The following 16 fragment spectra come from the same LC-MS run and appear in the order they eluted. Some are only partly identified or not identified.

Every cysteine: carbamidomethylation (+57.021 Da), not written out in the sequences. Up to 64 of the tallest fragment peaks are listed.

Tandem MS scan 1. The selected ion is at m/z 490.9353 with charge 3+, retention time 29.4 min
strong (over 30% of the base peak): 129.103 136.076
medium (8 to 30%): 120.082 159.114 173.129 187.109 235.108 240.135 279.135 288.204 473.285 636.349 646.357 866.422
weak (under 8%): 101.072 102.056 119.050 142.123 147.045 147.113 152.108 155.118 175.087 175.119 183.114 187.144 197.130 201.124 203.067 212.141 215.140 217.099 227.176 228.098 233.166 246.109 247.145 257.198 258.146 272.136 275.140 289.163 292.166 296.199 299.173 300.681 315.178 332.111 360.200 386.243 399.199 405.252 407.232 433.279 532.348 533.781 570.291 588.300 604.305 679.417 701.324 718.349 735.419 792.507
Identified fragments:
279.135  y2+
407.232  y3+
866.422  y7+
533.781  y9++
292.166  b2+
405.252  b3+
646.357  y5-H2O+
275.140  b2-NH3+
636.349  b11-H2O++
332.111  int SDE
386.243  int EKK
102.056  Imm-E
136.076  Imm-Y
Top hit: YKLTVSDEKKPY
Estimated confidence: 90%
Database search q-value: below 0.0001; Residues whose order the peaks leave open: Y1-K2, T4-V5, S6-K9, P11-Y12

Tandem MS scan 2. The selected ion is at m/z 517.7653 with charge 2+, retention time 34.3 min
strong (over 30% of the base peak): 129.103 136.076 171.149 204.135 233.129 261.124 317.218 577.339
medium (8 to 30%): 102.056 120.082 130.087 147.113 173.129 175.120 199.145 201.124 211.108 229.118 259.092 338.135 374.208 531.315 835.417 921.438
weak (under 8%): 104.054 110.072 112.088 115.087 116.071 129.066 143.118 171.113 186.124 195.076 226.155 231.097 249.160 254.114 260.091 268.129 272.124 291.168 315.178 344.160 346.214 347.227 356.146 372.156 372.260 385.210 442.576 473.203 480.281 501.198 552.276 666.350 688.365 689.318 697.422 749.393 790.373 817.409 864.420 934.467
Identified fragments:
147.113  y1+
347.227  y3+
531.315  y5+
749.393  y7+
864.420  y8+
921.438  y9+
171.113  b2+
129.103  y1-H2O+
130.087  y1-NH3+
268.129  b3-H2O+
143.118  a2+
104.054  Imm-M
Top hit: IGDSMPSSLK
Estimated confidence: 90%
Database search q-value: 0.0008; Residues whose order the peaks leave open: S4-M5, P6-S7, S8-L9
Looks chimeric with: VVEEPYIGK (2+, m/z 517.28): b2+ 199.145, y2+ 204.135, y3+ 317.218, y4+ 480.281, y5+ 577.339, y7+ 835.417

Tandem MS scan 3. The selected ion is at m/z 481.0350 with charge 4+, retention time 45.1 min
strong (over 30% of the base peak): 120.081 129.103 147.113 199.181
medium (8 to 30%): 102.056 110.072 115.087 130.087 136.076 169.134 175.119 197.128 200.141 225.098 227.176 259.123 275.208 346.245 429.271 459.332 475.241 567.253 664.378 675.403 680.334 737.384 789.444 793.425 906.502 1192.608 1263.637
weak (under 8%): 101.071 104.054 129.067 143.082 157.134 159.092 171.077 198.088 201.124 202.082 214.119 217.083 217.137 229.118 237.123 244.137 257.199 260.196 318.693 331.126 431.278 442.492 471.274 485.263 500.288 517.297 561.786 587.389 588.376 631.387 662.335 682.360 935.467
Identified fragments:
147.113  y1+
275.208  y2+
346.245  y3+
459.332  y4+
588.376  y5+
675.403  y6+
789.444  y7+
227.176  b2+
129.103  y1-H2O+
130.087  y1-NH3+
257.199  y2-H2O+
199.181  a2+
214.119  int GGV
331.126  int NSE
102.056  Imm-E
110.072  Imm-H
Top hit: IILLSHGGVEINSEIAKK
Estimated confidence: 90%
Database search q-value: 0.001; Residues whose order the peaks leave open: L3-I11

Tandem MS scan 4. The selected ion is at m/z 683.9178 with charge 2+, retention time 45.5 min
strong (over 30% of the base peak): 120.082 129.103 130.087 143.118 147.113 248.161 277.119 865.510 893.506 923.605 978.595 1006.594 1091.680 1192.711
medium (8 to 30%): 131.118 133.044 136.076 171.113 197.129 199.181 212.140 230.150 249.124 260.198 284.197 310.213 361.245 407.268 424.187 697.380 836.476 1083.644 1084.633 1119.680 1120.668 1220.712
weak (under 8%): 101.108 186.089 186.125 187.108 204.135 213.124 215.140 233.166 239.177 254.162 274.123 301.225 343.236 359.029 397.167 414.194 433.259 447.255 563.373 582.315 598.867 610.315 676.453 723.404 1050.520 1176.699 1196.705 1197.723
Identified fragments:
147.113  y1+
248.161  y2+
361.245  y3+
923.605  y8+
1083.644  y9+
1196.705  y10+
598.867  y10++
171.113  b2+
284.197  b3+
697.380  b6+
893.506  b8+
447.255  b8++
1006.594  b9+
1119.680  b10+
1220.712  b11+
129.103  y1-H2O+
130.087  y1-NH3+
230.150  y2-H2O+
343.236  y3-H2O+
143.118  a2+
865.510  a8+
978.595  a9+
1091.680  a10+
197.129  int PV
215.140  int LT
254.162  int PR
274.123  int LC
310.213  int PVI
414.194  int CPR
676.453  int PRPVIL
101.108  Imm-K
133.044  Imm-C(cam)
Top hit: GLLCPRPVILTK
Estimated confidence: 99%
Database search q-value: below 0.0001; Residues whose order the peaks leave open: G1-L2, P5-R6, P7-V8

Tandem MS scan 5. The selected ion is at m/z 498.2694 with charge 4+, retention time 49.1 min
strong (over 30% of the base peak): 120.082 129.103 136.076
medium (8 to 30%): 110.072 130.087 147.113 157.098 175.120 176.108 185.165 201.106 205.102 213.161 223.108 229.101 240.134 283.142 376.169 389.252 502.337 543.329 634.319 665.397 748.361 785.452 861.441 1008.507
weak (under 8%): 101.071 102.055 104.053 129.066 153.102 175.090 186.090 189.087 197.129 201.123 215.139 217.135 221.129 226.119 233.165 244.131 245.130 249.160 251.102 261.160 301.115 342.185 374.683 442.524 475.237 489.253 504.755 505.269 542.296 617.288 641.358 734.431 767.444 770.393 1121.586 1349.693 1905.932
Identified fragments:
175.120  y1+
634.319  y5+
748.361  y6+
374.683  y6++
861.441  y7+
1008.507  y8+
504.755  y8++
1121.586  y9+
1349.693  y11+
157.098  b2+
641.358  b7+
617.288  y5-NH3+
129.103  a2+
129.066  int GA
201.106  int PM-CO
217.135  int MI-CO
229.101  int PM
233.165  int IF-CO
244.131  int DK
245.130  int MI
261.160  int IF
301.115  int GAGD
342.185  int IPM
489.253  int PMIF
101.071  Imm-Q
104.053  Imm-M
110.072  Imm-H
120.082  Imm-F
Top hit: VGAGDKIPMIFLNHGQHR
Estimated confidence: 90%
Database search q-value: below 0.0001; Residues whose order the peaks leave open: V1-G2, A3-I7, P8-M9, H14-H17

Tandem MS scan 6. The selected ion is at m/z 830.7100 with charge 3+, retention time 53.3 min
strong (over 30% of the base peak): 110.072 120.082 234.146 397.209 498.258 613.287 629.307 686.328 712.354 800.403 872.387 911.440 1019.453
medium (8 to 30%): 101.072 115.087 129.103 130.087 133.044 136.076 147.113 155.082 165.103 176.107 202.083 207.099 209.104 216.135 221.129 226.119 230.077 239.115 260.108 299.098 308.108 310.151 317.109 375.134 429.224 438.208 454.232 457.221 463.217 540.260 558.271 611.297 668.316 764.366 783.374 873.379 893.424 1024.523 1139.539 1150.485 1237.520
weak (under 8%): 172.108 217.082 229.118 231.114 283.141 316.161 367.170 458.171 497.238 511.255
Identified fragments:
147.113  y1+
234.146  y2+
397.209  y3+
498.258  y4+
613.287  y5+
712.354  y6+
872.387  y7+
1019.453  y8+
1150.485  y9+
1237.520  y10+
457.221  b4+
558.271  b5+
629.307  b6+
686.328  b7+
783.374  b8+
911.440  b9+
1024.523  b10+
129.103  y1-H2O+
130.087  y1-NH3+
216.135  y2-H2O+
231.114  b2-H2O+
540.260  b5-H2O+
611.297  b6-H2O+
668.316  b7-H2O+
893.424  b9-H2O+
221.129  a2+
429.224  a4+
155.082  int GP
202.083  int NS
209.104  int AH
217.082  int DT
226.119  int PQ
229.118  int LD
230.077  int DN
239.115  int HT
260.108  int CV
283.141  int GPQ
299.098  int DNS-H2O
308.108  int FC
310.151  int TAH
317.109  int DNS
367.170  int HTAG
375.134  int CVD
454.232  int PQLD
101.072  Imm-Q
110.072  Imm-H
120.082  Imm-F
133.044  Imm-C(cam)
136.076  Imm-Y
Top hit: FTAHTAGPQLDNSMFCVDTYSK
Estimated confidence: 99%
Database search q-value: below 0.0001; Residues whose order the peaks leave open: F1-H4, D11-N12

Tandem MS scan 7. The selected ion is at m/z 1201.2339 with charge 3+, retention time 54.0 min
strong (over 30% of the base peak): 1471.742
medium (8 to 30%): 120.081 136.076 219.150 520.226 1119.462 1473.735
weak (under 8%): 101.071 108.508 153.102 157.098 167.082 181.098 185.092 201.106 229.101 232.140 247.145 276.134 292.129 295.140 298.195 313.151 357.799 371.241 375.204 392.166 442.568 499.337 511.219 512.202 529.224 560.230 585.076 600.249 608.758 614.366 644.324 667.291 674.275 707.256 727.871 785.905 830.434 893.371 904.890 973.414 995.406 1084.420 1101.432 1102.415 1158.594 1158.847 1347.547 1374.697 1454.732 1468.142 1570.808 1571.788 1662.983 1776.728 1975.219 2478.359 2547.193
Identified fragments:
499.337  y4+
614.366  y5+
830.434  y7+
1158.594  y11+
644.324  y12++
1374.697  y13+
1471.742  y14+
1570.808  y15+
785.905  y15++
247.145  b2+
1454.732  y14-NH3+
727.871  y14-NH3++
219.150  a2+
157.098  int PS-CO
167.082  int PS-H2O
185.092  int PS
201.106  int PM-CO
229.101  int PM
276.134  int QF
292.129  int YQ
295.140  int PSQ-H2O
313.151  int PSQ
375.204  int QFV
392.166  int PMY
520.226  int PMYQ
529.224  int PSQTD
667.291  int PMYQF
101.071  Imm-Q
120.081  Imm-F
136.076  Imm-Y
Top hit: FVPSQTDSGSSSNAPMYQFVPSEGGTISEDRPVK
Estimated confidence: 90%
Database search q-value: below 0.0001; Residues whose order the peaks leave open: F1-V2, P3-F19, G24-I27, S28-E29, R31-K34

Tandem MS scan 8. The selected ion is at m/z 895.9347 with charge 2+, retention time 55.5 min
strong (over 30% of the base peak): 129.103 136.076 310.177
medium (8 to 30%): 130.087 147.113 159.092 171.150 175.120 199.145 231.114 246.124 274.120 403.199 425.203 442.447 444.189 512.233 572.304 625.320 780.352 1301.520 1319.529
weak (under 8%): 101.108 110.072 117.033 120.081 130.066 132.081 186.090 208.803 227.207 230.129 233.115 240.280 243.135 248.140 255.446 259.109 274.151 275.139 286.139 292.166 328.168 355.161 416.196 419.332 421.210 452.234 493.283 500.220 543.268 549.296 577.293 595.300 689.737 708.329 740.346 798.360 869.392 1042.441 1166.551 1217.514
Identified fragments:
147.113  y1+
310.177  y2+
425.203  y3+
512.233  y4+
625.320  y5+
740.346  y6+
869.392  y7+
292.166  b2+
421.210  b3+
577.293  b5+
708.329  b6+
1166.551  b10+
129.103  y1-H2O+
130.087  y1-NH3+
274.151  b2-H2O+
275.139  b2-NH3+
403.199  b3-H2O+
101.108  a1+
286.139  int EGV
136.076  Imm-Y
Top hit: KYEGVMTLEDLSDYK
Estimated confidence: 99%
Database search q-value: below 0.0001; Residues whose order the peaks leave open: K1-Y2, G4-V5, T7-L8

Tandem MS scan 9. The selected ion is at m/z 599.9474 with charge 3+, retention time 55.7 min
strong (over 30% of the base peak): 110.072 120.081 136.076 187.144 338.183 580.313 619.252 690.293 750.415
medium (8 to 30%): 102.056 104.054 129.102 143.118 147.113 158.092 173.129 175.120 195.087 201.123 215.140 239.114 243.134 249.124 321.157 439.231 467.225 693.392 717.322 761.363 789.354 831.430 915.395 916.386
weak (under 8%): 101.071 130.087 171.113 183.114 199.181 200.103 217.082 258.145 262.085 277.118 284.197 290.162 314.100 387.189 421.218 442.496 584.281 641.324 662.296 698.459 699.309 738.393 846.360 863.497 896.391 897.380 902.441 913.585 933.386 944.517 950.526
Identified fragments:
147.113  y1+
896.391  y7+
619.252  b5+
690.293  b6+
789.354  b7+
902.441  b8+
129.102  y1-H2O+
130.087  y1-NH3+
258.145  y2-H2O+
387.189  y3-H2O+
662.296  a6+
761.363  a7+
102.056  Imm-E
104.054  Imm-M
Top hit: RSEMDAVLTCMVEEK
Estimated confidence: 90%
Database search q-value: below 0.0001; Residues whose order the peaks leave open: R1-D5, T9-E14
Looks chimeric with: HTLSYDESIGLLEYR (3+, m/z 599.30): y1+ 175.120, b2+ 239.114, y2+ 338.183, b4+ 439.231, y3+ 467.225, y4+ 580.313, y5+ 693.392, b6+ 717.322, y6+ 750.415, b7+ 846.360, y7+ 863.497

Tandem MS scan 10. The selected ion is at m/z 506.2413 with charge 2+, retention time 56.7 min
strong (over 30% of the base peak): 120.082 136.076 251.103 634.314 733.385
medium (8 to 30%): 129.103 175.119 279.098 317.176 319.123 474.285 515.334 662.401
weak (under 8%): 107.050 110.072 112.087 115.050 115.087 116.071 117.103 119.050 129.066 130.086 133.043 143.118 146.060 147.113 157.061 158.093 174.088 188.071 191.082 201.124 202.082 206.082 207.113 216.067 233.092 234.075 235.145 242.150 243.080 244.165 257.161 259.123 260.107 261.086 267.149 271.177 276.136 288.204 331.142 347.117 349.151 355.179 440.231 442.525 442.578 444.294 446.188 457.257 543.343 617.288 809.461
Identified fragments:
175.119  y1+
288.204  y2+
474.285  y3+
634.314  y4+
733.385  y5+
279.098  b2+
158.093  y1-NH3+
271.177  y2-NH3+
457.257  y3-NH3+
617.288  y4-NH3+
261.086  b2-H2O+
251.103  a2+
260.107  int VC
319.123  int CW-CO
347.117  int CW
446.188  int VCW
112.087  Imm-R-NH3
133.043  Imm-C(cam)
136.076  Imm-Y
Top hit: DYVCWLR
Estimated confidence: 99%
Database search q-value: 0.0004; Residues whose order the peaks leave open: D1-Y2
Looks chimeric with: NSFFAGLVR (2+, m/z 505.78): b2+ 202.082, b3+ 349.151, y4+ 444.294, y5+ 515.334, y6+ 662.401

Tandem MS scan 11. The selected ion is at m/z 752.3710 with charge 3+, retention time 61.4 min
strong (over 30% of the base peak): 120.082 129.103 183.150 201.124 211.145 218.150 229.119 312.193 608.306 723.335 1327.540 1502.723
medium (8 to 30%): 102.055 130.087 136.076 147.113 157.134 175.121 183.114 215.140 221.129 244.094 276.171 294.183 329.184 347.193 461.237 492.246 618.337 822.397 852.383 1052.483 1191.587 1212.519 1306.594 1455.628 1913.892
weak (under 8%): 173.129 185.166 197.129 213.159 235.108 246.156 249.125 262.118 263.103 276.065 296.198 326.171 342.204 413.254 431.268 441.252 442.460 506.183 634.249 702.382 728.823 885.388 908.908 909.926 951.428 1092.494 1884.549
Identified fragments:
147.113  y1+
218.150  y2+
347.193  y3+
461.237  y4+
608.306  y5+
723.335  y6+
822.397  y7+
951.428  y8+
1052.483  y9+
1212.519  y10+
1327.540  y11+
1455.628  y12+
852.383  y14++
908.908  y15++
1913.892  y16+
229.119  b2+
342.204  b3+
129.103  y1-H2O+
130.087  y1-NH3+
329.184  y3-H2O+
201.124  a2+
183.150  int IP-CO
197.129  int LT-H2O
211.145  int IP
215.140  int LT
221.129  int TF-CO
235.108  int DF-CO
244.094  int NE
249.125  int TF
262.118  int FN
263.103  int DF
276.065  int DC
276.171  int FK
294.183  int PLT-H2O
312.193  int PLT
326.171  int DIP
492.246  int TFKD
702.382  int PLTFKD
102.055  Imm-E
120.082  Imm-F
Top hit: LDIPLTFKDCTEVDFNEAK
Estimated confidence: 99%
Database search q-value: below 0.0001; Residues whose order the peaks leave open: L1-D2, T6-F7

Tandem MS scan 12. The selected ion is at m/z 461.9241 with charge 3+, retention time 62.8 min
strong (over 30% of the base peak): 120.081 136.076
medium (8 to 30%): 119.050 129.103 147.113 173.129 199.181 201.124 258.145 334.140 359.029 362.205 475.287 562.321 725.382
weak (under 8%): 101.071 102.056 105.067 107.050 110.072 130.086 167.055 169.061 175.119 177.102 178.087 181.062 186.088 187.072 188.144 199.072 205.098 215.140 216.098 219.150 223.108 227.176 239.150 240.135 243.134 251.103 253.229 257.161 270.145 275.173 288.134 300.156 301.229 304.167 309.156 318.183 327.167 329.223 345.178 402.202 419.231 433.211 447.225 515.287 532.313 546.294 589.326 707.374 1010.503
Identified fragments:
147.113  y1+
275.173  y2+
362.205  y3+
475.287  y4+
562.321  y5+
725.382  y6+
227.176  b2+
129.103  y1-H2O+
130.086  y1-NH3+
257.161  y2-H2O+
258.145  y2-NH3+
345.178  y3-NH3+
707.374  y6-H2O+
199.181  a2+
169.061  int EG-H2O
173.129  int SL-CO
177.102  int GF-CO
187.072  int EG
201.124  int SL
205.098  int GF
215.140  int LE-CO
216.098  int SQ
223.108  int YS-CO
243.134  int LE
251.103  int YS
300.156  int LEG
304.167  int GFV
334.140  int EGF
433.211  int EGFV
447.225  int LEGF
101.071  Imm-Q
102.056  Imm-E
120.081  Imm-F
136.076  Imm-Y
Top hit: LLEGFVYSLSQK
Estimated confidence: 99%
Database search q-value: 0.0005; Residues whose order the peaks leave open: E3-V6

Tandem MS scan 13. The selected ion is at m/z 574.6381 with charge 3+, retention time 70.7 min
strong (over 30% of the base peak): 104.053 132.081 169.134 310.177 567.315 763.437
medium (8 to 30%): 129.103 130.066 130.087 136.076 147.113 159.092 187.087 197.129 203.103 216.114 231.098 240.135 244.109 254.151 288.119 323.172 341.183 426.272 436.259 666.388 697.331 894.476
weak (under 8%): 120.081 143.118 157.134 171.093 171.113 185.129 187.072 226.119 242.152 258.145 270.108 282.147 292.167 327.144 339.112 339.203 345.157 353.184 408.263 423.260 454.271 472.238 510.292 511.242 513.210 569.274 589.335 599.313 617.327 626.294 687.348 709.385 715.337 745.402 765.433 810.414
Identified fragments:
147.113  y1+
310.177  y2+
423.260  y3+
510.292  y4+
567.315  y5+
666.388  y6+
763.437  y7+
894.476  y8+
244.109  b2+
345.157  b3+
715.337  b7+
129.103  y1-H2O+
130.087  y1-NH3+
292.167  y2-H2O+
327.144  b3-H2O+
513.210  b5-H2O+
626.294  b6-H2O+
697.331  b7-H2O+
810.414  b8-H2O+
216.114  a2+
687.348  a7+
143.118  int GL-CO
157.134  int LA-CO
169.134  int PV-CO
171.113  int GL
185.129  int LA
187.072  int EG
197.129  int PV
203.103  int TE-CO
231.098  int TE
240.135  int GSI-H2O
242.152  int GLA
254.151  int PVG
258.145  int GSI
270.108  int TEG-H2O
288.119  int TEG
341.183  int PVGS
454.271  int PVGSI
617.327  int PVGSIY
104.053  Imm-M
136.076  Imm-Y
159.092  Imm-W
Top hit: GWTEGLALMPVGSIYK
Estimated confidence: 99%
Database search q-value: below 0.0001; Residues whose order the peaks leave open: G1-W2, E4-A7

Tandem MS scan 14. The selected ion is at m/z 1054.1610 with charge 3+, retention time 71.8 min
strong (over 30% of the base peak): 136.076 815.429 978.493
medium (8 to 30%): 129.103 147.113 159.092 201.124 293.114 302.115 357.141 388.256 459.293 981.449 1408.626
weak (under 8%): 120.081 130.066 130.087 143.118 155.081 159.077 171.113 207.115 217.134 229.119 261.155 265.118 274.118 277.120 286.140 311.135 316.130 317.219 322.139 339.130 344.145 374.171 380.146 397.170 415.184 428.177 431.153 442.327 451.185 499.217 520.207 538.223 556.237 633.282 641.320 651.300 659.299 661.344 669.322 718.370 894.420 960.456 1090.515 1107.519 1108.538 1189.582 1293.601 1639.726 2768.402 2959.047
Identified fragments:
147.113  y1+
317.219  y3+
388.256  y4+
459.293  y5+
661.344  y7+
718.370  y8+
815.429  y9+
978.493  y10+
1107.519  y11+
1293.601  y12+
1408.626  y13+
1090.515  y20++
159.077  b2+
322.139  b3+
451.185  b4+
538.223  b5+
651.300  b6+
894.420  b8+
981.449  b9+
1639.726  b15+
129.103  y1-H2O+
130.087  y1-NH3+
520.207  b5-H2O+
633.282  b6-H2O+
143.118  int GL-CO
155.081  int PG
171.113  int GL
201.124  int SL
229.119  int LD
265.118  int YE-CO
274.118  int DW-CO
277.120  int FE
286.140  int GLD
293.114  int YE
302.115  int DW
316.130  int WE
344.145  int DID
357.141  int PGSD
374.171  int PFE
380.146  int YES
415.184  int EGLD
428.177  int PGSDA
499.217  int PGSDAA
659.299  int PFEGLD
120.081  Imm-F
136.076  Imm-Y
159.092  Imm-W
Top hit: SAYESLKDSPFEGLDIDWEYPGSDAAGIK
Estimated confidence: 99%
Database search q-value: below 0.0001; Residues whose order the peaks leave open: S1-A2, K7-D8, P10-D15, S23-D24, G27-I28

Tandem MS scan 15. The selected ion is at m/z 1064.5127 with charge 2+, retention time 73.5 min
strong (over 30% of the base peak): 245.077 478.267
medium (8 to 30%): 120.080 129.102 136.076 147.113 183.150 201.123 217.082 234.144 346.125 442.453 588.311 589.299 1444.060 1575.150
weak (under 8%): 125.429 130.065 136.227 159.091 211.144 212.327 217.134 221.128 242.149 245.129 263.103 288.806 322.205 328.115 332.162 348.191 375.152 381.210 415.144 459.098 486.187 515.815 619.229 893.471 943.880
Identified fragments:
147.113  y1+
234.144  y2+
381.210  y3+
478.267  y4+
893.471  y8+
245.077  b2+
346.125  b3+
619.229  b6+
129.102  y1-H2O+
588.311  y5-H2O+
589.299  y5-NH3+
328.115  b3-H2O+
415.144  b4-H2O+
486.187  b5-H2O+
217.082  a2+
201.123  int LS
217.134  int PF-CO
242.149  int IQ
245.129  int PF
263.103  int DF
332.162  int PFS
375.152  int TSAD
120.080  Imm-F
Top hit: DETSADIDFAGLSSIQPFSK
Estimated confidence: 90%
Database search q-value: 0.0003; Residues whose order the peaks leave open: D1-E2, S4-D6, I7-L12, S13-Q16

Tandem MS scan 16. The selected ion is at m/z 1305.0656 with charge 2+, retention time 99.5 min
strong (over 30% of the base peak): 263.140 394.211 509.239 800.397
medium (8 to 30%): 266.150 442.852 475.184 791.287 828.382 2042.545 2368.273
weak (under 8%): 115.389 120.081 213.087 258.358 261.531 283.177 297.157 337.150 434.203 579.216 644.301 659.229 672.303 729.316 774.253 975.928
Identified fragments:
263.140  y2+
337.150  b3+
434.203  b4+
266.150  int PPA
297.157  int PAQ
394.211  int QPPA
475.184  int PDFD
509.239  int PPAQD
672.303  int PPAQDY
120.081  Imm-F
Top hit: (pyro)-QQPPAQDYGVPDFDNSDFDNLPF
Estimated confidence: 60%

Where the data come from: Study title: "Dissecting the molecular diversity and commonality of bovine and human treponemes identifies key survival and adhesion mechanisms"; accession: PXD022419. Experimental condition: material: cell pellet. Cleaved with trypsin. MS used: Q Exactive.